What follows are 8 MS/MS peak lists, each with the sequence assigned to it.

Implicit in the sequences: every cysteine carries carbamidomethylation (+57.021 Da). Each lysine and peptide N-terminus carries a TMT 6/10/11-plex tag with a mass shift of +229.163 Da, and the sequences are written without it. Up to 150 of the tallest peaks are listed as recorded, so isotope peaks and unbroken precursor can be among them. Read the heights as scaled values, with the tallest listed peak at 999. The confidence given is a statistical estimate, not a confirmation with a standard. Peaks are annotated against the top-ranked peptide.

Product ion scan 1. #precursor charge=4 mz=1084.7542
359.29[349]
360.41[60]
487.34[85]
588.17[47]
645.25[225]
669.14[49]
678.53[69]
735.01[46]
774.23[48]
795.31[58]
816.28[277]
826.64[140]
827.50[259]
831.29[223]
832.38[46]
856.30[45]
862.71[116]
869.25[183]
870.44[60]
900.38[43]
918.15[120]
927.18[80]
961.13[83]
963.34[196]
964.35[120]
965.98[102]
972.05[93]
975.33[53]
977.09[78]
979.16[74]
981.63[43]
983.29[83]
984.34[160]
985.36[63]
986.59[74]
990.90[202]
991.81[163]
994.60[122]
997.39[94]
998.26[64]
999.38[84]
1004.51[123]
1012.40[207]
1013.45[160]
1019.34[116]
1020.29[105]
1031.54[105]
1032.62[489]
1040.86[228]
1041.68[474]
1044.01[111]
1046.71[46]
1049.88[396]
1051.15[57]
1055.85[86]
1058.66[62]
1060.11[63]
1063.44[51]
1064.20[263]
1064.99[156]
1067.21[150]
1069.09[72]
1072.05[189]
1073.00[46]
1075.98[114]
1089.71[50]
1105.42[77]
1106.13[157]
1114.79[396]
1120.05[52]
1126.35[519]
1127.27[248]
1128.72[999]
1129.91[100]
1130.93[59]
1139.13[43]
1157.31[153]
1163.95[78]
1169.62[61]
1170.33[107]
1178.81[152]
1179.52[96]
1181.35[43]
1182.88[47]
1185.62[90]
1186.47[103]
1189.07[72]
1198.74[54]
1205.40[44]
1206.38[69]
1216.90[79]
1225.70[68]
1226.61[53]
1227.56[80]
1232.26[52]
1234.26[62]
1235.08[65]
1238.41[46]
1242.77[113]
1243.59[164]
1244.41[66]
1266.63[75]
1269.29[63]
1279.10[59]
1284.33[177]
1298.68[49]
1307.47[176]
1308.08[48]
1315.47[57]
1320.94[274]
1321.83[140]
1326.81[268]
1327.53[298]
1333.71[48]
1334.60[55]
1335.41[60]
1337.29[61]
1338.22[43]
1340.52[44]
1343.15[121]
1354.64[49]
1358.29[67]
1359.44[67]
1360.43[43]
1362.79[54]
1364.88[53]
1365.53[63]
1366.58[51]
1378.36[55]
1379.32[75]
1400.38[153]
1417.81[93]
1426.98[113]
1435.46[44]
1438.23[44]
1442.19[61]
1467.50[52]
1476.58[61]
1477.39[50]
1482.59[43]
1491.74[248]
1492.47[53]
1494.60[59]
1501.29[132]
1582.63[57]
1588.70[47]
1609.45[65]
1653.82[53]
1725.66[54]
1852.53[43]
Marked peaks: 1128.72 is b_17(2+) | 1126.35 is b_7 | 1114.79 is y_23(2+) | 359.29 is y_3 | 1491.74 is y_30(2+) | 1127.27 is b_7 M+1 | 1040.86 is y_22(2+) | 645.25 is y_6 | 831.29 is y_8 | 1012.40 is y_21(2+) | 869.25 is b_5 | 1307.47 is y_26(2+) | 984.34 is y_20(2+) | 1400.38 is b_23(2+) | 1178.81 is y_24(2+) | 918.15 is y_9 or y_19-H2O(2+) | 1019.34 is y_10 | 1242.77 is b_20(2+) or y_25(2+) | 997.39 is b_6 | 1185.62 is b_19(2+) | 487.34 is y_4 | 927.18 is y_19(2+) | 998.26 is b_6 M+1 | 360.41 is y_3 M+1 | 870.44 is b_5 M+1 | 1467.50 is b_10 | 1354.64 is b_9 | 774.23 is y_7 | 588.17 is y_5 | 832.38 is y_8 M+1 | 900.38 is y_9-H2O
First choice: M[+15.9949]YTDIQEPMLNAAQEQFGGNPFATVGSSSTSGEGTQPSR 98%

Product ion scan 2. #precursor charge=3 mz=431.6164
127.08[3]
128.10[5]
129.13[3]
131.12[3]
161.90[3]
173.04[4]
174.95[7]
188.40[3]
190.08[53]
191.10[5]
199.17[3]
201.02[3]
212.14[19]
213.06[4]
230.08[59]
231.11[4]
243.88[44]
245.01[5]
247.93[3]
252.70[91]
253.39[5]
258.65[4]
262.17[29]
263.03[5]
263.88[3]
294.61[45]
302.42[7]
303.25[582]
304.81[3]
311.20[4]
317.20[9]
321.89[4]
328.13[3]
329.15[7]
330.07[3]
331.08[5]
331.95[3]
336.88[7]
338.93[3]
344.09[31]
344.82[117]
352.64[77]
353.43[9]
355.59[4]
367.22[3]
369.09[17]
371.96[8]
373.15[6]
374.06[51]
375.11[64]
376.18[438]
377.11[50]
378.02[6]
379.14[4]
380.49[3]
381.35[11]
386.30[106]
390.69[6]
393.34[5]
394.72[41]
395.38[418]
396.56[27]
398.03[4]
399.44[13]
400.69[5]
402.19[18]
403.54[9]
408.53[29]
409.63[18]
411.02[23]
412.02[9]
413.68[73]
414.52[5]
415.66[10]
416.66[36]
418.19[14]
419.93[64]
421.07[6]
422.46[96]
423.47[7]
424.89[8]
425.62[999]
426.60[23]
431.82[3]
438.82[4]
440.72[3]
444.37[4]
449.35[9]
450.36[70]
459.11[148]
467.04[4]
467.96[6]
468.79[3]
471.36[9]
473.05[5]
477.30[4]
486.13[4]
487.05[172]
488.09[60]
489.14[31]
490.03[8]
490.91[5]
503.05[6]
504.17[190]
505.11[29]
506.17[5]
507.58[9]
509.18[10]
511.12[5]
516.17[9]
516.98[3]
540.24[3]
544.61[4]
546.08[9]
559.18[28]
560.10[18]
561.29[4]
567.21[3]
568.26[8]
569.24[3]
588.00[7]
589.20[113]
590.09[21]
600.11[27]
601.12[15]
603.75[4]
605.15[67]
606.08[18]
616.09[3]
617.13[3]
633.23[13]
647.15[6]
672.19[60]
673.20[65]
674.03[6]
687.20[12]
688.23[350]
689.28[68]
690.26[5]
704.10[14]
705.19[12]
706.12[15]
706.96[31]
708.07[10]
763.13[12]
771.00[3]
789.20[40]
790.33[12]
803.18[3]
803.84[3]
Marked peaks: 425.62 is prec-H2O(3+) | 303.25 is y_3(2+) | 376.18 is y_1 | 395.38 is b_5(2+) | 688.23 is b_4 | 504.17 is y_2 | 487.05 is y_2-NH3 | 459.11 is b_6(2+) or y_6(2+) | 344.82 is b_4(2+) | 589.20 is b_3 | 386.30 is b_5-H2O(2+) | 252.70 is y_2(2+) | 352.64 is y_4(2+) | 689.28 is b_4 M+1 | 605.15 is y_3 | 488.09 is y_2-NH3 M+1 | 789.20 is b_5 | 505.11 is y_2 M+1 | 590.09 is b_3 M+1 | 606.08 is y_3 M+1 | 790.33 is b_5 M+1
First choice: FLVVTQK 99%

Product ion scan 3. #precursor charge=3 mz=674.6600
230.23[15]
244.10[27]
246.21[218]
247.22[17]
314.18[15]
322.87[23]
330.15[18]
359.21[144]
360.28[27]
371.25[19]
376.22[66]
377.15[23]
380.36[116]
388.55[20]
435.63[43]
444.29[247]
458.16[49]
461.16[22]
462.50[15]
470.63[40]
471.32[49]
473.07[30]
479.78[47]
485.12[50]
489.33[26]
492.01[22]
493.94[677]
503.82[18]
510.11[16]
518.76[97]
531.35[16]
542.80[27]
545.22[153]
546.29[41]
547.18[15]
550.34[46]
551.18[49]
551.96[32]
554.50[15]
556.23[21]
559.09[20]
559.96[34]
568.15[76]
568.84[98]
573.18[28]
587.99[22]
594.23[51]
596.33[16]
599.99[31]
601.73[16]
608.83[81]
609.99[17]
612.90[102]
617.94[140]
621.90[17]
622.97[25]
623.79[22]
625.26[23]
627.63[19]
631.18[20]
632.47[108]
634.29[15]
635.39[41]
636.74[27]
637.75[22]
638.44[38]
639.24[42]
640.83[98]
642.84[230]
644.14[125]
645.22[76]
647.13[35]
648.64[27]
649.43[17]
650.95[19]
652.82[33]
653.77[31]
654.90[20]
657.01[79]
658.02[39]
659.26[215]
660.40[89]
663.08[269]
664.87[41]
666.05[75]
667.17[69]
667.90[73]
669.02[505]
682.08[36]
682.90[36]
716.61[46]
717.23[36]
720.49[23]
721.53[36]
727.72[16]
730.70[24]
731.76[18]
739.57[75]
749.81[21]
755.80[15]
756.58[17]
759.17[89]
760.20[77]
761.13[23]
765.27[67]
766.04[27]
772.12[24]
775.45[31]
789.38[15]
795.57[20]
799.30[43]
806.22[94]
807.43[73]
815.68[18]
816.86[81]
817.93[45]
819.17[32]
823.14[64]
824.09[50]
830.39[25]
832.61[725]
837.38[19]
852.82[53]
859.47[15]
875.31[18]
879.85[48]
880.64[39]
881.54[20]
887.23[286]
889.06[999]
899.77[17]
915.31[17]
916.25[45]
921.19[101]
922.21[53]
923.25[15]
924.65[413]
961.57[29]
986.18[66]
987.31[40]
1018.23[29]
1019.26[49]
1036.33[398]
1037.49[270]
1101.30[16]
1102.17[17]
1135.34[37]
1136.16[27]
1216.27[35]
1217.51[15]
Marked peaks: 889.06 is b_12(2+) | 832.61 is b_11(2+) | 493.94 is b_6(2+) | 924.65 is b_13(2+) | 1036.33 is y_8 | 887.23 is b_5 | 1037.49 is y_8 M+1 | 444.29 is b_5(2+) | 246.21 is y_2 | 659.26 is y_5 | 545.22 is y_4 | 359.21 is y_3 | 644.14 is b_3 | 632.47 is y_10(2+) | 921.19 is y_7 | 518.76 is y_8(2+) | 806.22 is y_6 | 759.17 is b_4 | 660.40 is y_5 M+1 | 608.83 is b_8(2+) | 922.21 is y_7 M+1 | 458.16 is b_2 | 546.29 is y_4 M+1 | 1135.34 is y_9 | 360.28 is y_3 M+1 | 1136.16 is y_9 M+1
First choice: NNWDQVDDFNWLAR 99%

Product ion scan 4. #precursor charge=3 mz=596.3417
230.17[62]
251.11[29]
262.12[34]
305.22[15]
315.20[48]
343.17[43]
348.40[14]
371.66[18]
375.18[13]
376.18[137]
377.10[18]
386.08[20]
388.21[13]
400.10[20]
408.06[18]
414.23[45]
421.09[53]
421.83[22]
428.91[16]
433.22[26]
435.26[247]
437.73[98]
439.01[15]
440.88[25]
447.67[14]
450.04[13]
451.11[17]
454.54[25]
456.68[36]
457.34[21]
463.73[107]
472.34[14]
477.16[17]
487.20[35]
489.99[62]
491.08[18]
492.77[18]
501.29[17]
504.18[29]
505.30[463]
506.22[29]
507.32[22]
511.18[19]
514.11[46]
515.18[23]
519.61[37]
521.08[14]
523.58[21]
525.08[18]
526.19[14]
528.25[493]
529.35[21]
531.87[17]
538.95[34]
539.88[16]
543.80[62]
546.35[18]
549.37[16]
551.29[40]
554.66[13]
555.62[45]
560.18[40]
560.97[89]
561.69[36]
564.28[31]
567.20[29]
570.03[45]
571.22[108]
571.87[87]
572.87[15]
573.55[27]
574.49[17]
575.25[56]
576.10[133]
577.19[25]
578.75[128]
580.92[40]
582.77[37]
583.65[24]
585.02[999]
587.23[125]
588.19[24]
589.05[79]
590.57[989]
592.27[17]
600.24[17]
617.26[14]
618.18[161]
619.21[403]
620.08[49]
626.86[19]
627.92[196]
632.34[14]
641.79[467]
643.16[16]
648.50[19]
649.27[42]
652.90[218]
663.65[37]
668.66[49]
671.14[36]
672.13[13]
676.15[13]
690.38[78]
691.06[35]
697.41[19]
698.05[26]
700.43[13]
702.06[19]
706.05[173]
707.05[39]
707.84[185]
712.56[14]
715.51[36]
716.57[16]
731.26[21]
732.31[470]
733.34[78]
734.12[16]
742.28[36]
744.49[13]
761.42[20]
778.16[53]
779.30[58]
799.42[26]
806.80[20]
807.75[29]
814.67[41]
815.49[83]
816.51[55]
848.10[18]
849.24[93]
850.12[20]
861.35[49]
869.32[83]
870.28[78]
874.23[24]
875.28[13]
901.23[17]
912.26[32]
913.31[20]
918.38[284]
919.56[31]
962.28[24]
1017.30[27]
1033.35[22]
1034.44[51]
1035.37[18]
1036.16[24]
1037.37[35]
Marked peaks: 585.02 is y_8(2+) or b_8(2+) | 590.57 is prec-H2O(3+) | 528.25 is y_7(2+) or b_7(2+) | 732.31 is y_4 or b_4 | 641.79 is b_9(2+) | 505.30 is y_2 | 619.21 is b_3 | 918.38 is y_6 | 435.26 is b_5(2+) | 706.05 is y_10(2+) | 618.18 is y_3 | 376.18 is y_1 | 463.73 is b_6(2+) | 869.32 is b_5 | 861.35 is y_5 | 620.08 is b_3 M+1 | 649.27 is y_9(2+) | 487.20 is y_2-H2O | 919.56 is y_6 M+1 | 506.22 is y_2 M+1
First choice: FLEIHGENIEK 99%

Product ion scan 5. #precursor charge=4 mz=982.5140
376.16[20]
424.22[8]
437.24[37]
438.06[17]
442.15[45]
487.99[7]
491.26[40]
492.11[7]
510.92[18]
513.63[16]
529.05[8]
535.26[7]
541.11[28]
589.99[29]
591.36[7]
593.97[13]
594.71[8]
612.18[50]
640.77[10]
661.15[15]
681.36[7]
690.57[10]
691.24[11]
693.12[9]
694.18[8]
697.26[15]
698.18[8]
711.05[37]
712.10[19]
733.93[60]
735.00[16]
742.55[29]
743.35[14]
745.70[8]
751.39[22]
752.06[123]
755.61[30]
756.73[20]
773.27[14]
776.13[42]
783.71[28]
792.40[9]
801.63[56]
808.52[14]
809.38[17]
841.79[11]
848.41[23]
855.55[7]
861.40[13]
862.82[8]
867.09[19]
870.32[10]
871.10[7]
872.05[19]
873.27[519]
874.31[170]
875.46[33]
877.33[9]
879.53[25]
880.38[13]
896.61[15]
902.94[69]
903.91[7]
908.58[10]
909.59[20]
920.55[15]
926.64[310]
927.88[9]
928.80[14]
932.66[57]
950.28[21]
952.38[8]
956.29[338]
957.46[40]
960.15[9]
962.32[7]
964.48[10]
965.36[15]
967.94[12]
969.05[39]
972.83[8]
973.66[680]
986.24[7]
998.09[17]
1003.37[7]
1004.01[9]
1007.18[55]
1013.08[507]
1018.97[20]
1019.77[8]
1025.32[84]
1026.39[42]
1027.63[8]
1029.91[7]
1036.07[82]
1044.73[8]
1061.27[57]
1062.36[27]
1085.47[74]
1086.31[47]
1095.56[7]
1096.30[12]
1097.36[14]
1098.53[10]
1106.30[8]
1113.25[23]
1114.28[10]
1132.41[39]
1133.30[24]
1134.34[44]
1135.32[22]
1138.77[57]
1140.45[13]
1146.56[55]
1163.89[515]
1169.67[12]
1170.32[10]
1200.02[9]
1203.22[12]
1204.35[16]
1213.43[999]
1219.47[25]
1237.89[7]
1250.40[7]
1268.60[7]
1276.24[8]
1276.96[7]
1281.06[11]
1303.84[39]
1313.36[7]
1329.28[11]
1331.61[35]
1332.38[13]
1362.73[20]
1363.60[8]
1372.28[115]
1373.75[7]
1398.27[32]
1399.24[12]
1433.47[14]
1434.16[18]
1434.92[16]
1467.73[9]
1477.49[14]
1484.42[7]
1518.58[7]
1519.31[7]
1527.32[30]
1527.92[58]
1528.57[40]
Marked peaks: 1213.43 is b_21(2+) | 873.27 is y_6 | 1163.89 is b_20(2+) | 956.29 is y_7-H2O or b_26(3+) | 874.31 is y_6 M+1 | 752.06 is y_13(2+) | 1036.07 is b_18(2+) | 1085.47 is b_19(2+) | 1061.27 is y_8 | 776.13 is y_5 | 1132.41 is y_9 | 437.24 is y_6(2+) | 1062.36 is y_8 M+1 | 1133.30 is y_9 M+1 | 376.16 is y_1
First choice: TTSTATTTTTTTESVEEVVRVPTTAASTPDAVDK 99%

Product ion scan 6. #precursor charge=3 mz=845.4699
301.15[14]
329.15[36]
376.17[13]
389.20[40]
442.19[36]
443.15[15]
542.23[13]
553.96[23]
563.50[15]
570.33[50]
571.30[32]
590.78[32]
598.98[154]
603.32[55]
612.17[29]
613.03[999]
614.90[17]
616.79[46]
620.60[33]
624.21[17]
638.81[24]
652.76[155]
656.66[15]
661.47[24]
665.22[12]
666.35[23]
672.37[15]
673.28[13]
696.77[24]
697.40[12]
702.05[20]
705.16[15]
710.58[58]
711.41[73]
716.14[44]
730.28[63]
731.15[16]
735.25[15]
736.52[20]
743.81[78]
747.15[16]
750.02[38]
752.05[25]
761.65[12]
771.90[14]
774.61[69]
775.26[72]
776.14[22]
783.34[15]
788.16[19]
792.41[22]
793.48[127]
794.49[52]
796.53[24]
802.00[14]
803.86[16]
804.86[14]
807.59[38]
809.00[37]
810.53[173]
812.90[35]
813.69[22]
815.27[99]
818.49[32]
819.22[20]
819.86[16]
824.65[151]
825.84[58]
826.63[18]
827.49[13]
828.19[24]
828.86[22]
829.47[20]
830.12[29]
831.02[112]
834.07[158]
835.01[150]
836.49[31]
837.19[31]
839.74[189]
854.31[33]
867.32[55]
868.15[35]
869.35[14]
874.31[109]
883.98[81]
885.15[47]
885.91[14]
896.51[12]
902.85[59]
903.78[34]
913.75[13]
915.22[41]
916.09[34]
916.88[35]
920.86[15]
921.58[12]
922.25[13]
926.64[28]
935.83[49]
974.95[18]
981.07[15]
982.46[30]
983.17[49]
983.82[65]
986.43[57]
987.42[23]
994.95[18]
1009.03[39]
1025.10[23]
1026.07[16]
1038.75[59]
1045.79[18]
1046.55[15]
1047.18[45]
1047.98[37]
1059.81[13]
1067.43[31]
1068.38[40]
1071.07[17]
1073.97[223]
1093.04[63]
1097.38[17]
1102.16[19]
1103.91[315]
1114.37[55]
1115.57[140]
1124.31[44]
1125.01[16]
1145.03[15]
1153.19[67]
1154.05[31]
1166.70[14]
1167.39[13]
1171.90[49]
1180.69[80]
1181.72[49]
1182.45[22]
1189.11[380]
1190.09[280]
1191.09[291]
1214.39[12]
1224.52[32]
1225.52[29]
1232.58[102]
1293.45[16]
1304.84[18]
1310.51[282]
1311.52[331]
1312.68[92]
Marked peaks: 613.03 is b_6(2+) | 1103.91 is y_16(2+) | 1310.51 is y_11 | 1073.97 is b_14(2+) | 839.74 is prec-H2O(3+) | 810.53 is b_10(2+) | 1115.57 is b_15-NH3(2+) or b_15-H2O(2+) | 1180.69 is b_16(2+) | 986.43 is y_8 | 867.32 is b_5 | 570.33 is b_3 | 389.20 is y_3 | 442.19 is b_2 | 329.15 is b_1 | 868.15 is b_5 M+1 | 987.42 is y_8 M+1 | 443.15 is b_2 M+1
First choice: VLQCHKPVQASYFETLR 99%

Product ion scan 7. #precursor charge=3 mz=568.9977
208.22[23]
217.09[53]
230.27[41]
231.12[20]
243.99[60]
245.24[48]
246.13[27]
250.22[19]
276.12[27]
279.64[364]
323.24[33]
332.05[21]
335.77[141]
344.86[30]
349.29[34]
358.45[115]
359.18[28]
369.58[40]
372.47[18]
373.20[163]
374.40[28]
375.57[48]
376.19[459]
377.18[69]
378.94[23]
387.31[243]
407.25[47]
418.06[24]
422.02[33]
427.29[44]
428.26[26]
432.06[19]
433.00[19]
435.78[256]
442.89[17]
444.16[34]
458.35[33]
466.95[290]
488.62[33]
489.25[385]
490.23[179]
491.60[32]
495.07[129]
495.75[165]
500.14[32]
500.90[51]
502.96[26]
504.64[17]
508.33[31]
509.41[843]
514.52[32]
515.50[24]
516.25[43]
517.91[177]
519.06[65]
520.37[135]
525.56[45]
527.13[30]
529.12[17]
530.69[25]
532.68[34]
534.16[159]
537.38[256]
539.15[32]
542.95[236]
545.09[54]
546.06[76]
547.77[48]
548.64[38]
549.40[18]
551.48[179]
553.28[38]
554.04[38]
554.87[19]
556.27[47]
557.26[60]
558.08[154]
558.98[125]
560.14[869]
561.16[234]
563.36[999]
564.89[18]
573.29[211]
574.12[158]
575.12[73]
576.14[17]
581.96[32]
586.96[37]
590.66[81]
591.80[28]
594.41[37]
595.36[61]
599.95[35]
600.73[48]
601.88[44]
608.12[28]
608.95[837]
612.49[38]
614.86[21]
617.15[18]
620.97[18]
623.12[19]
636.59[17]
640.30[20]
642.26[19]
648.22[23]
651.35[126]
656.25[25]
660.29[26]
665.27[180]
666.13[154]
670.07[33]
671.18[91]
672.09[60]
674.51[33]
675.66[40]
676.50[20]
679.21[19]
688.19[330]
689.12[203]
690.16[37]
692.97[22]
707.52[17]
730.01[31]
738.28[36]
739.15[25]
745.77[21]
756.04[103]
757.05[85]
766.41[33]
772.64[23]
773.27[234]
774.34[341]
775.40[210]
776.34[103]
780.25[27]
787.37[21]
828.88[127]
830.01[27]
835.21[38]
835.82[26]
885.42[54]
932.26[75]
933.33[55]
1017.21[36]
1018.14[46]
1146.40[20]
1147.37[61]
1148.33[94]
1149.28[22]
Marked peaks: 560.14 is y_3 | 509.41 is b_7(2+) | 608.95 is b_9(2+) | 376.19 is y_1 | 489.25 is y_2 | 279.64 is b_3(2+) | 688.19 is y_4 | 466.95 is y_6(2+) | 435.78 is b_6(2+) | 387.31 is b_5(2+) | 773.27 is b_5 | 561.16 is y_3 M+1 | 573.29 is b_8(2+) | 665.27 is b_10(2+) | 558.08 is b_3 | 651.35 is y_10-H2O(2+) | 377.18 is y_1 M+1 | 660.29 is y_10(2+)
First choice: RGDSQPFQALK 99%

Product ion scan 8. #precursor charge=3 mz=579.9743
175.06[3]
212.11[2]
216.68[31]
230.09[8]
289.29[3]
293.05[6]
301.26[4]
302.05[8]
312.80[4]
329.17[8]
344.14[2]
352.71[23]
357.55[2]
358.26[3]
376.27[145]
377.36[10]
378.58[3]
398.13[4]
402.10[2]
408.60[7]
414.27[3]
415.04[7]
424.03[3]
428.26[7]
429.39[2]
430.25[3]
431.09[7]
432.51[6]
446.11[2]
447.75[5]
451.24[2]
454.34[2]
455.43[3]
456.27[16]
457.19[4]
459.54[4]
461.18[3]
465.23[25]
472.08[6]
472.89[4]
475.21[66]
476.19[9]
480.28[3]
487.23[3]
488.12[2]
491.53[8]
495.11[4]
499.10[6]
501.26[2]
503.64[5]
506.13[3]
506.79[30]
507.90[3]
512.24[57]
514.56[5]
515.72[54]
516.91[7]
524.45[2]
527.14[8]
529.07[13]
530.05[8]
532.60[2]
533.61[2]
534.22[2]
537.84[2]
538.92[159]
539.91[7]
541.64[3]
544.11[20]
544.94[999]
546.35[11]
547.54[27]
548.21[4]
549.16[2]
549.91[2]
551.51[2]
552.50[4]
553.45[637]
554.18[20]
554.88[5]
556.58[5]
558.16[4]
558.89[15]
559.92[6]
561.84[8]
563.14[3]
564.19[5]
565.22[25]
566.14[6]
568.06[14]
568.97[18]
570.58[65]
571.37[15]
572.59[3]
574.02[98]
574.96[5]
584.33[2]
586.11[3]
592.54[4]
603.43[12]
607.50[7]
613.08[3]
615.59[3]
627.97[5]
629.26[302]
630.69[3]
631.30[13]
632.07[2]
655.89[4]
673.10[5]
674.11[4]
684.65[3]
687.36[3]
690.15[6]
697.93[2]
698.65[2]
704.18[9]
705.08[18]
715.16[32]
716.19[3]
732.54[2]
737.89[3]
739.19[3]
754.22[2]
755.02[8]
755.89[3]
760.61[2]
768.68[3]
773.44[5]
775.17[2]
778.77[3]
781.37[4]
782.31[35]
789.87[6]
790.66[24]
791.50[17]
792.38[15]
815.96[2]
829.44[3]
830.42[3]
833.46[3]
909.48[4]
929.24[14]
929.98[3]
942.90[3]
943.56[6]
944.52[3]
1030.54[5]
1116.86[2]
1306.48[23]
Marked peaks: 574.02 is prec-H2O(3+) | 512.24 is y_8(2+) | 782.31 is b_12(2+) | 715.16 is b_5 | 216.68 is y_3(2+) | 1306.48 is b_10 | 716.19 is b_5 M+1
First choice: VVTGENNFTDTRR 90%

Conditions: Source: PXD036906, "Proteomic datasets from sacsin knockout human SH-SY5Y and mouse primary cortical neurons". The biological material was derived from Mus musculus. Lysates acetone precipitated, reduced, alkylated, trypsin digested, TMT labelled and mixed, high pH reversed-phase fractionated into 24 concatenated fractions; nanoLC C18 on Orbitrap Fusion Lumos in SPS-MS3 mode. Digested with trypsin. Fragmented by CID. The fragment scans are low resolution (about ±0.5 m/z).